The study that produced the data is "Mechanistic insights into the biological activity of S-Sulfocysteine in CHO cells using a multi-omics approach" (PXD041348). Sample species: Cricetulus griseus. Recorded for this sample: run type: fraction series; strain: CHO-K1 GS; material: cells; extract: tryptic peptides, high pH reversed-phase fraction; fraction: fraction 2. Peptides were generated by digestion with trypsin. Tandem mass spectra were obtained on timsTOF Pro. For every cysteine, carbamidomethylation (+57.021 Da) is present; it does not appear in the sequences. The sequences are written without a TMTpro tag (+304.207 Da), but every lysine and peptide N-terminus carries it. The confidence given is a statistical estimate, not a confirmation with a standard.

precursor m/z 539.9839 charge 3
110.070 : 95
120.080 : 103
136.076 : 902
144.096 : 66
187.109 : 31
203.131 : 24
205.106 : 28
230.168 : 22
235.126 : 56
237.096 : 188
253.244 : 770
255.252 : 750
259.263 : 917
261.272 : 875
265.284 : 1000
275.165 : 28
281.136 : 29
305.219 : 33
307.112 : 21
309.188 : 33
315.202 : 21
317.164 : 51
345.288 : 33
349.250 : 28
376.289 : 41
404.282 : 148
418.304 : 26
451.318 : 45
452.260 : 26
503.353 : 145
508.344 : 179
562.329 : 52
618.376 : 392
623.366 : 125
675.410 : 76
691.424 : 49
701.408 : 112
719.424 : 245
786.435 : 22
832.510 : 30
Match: VVDTLYDGK
Match confidence: high, 99%
Mods: only the fixed ones; Formula: C61[13C]14H122N12[15N]4O22; Theoretical neutral mass: 1616.9271 Da; Explained intensity: 31%; Observed mass: 1616.930 Da
Assigned peaks: Imm-Y 136.076 | a1 376.289 | b1 404.282 | y1 451.318 | b2 503.353 | y2 508.344 | b3 618.376 | y3 623.366 | b4-H2O 701.408 | b4 719.424 | y4 786.435 | b5 832.510